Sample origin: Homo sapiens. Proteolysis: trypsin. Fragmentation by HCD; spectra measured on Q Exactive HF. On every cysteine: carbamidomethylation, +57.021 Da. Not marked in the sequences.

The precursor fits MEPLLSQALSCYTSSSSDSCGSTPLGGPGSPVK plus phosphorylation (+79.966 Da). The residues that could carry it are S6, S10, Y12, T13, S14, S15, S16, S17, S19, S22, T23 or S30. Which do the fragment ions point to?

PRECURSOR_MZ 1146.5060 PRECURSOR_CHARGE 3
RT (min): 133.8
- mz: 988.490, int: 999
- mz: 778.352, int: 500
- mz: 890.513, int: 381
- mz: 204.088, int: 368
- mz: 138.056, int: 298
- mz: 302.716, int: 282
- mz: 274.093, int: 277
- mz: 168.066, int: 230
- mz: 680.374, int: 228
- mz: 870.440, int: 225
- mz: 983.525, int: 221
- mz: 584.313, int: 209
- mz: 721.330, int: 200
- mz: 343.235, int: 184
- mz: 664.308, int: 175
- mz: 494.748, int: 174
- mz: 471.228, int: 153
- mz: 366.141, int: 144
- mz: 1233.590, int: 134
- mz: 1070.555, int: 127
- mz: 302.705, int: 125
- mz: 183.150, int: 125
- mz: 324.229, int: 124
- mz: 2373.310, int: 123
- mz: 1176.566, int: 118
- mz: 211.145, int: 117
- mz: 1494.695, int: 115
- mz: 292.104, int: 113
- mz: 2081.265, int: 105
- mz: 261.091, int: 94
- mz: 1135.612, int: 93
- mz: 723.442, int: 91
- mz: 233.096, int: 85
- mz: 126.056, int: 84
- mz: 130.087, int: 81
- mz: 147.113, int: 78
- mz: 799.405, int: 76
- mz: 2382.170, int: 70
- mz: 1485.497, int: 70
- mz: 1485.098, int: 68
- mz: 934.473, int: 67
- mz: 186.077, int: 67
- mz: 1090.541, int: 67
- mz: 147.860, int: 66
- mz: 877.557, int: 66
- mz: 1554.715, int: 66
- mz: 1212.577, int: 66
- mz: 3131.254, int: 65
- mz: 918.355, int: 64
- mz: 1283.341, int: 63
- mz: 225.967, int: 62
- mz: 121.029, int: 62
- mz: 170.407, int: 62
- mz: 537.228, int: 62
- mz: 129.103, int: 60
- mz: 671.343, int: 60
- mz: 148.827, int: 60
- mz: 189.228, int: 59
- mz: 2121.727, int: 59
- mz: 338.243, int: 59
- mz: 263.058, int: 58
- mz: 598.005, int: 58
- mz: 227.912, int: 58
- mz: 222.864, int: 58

S30 bears the modification, and the peptide is MEPLLSQALSCYTSSSSDSCGSTPLGGPGS(+79.97)PVK. y7 at 721.330, y8 at 778.352 and y10 at 988.490 can be matched with the modification on S30, but not with it on T23. A fit to y7 at 721.330, y8 at 778.352 and y10 at 988.490 is obtained with S30 and not with S22. y7 at 721.330, y8 at 778.352 and y10 at 988.490 will fit S30 but will not fit S19.

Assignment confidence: near certain, 99%
Fragment matches: y1-H2O 129.103, y1-NH3 130.087, y1 147.113, int. PL-CO 183.150, int. PL 211.145, a2 233.096, b2 261.091, int. PLL 324.229, y3 343.235, b4 471.228, y10++ 494.748, b5 584.313, y6 664.308, b6 671.343, y8-H3PO4 680.374, y7 721.330, y8 778.352, b7 799.405, b8 870.440, y10-H3PO4 890.513, b9 983.525, y10 988.490, b10 1070.555, y13-H3PO4 1135.612, y12 1176.566, b11-H2O 1212.577, y13 1233.590, b13 1494.695